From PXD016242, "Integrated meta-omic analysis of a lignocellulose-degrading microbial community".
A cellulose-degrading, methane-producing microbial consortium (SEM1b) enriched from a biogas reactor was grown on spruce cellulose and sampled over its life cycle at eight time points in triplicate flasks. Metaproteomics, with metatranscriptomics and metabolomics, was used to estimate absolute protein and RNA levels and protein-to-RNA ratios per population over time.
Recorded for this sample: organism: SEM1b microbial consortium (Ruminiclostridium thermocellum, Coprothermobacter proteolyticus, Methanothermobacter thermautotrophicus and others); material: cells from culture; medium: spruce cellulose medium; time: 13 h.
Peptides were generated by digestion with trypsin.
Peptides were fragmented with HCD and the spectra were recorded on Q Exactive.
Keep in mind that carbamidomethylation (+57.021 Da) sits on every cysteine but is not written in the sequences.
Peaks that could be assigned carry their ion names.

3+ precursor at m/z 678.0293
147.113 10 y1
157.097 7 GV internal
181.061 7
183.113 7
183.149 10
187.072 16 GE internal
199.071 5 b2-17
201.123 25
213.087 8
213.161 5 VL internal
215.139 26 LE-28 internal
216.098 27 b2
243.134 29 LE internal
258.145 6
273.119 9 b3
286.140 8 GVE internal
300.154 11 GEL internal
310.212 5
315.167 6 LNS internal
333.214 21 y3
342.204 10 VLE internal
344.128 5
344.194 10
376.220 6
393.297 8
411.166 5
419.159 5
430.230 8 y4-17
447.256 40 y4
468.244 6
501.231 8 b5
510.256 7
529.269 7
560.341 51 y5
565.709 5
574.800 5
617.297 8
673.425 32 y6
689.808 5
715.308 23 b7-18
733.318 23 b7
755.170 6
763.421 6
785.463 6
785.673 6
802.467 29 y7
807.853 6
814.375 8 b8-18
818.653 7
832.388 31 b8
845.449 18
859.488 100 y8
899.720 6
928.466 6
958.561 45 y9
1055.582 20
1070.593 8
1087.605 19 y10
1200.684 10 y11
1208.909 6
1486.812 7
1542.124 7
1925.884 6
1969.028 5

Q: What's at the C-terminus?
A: Lysine, i.e. K.

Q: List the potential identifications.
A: SQGVETMVLEVGELLNSVK
Estimated confidence: 99%

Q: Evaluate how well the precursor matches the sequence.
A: The calculated m/z comes out at 678.0259, for an error of +5.0 ppm.

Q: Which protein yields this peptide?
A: NADPH-dependent FMN reductase (Cthe_0870, A3DDS5, Acetivibrio thermocellus), residues 29 to 47.

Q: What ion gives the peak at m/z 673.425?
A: The ion y6 accounts for m/z 673.425: the last 6 residues (LLNSVK), charge 1+.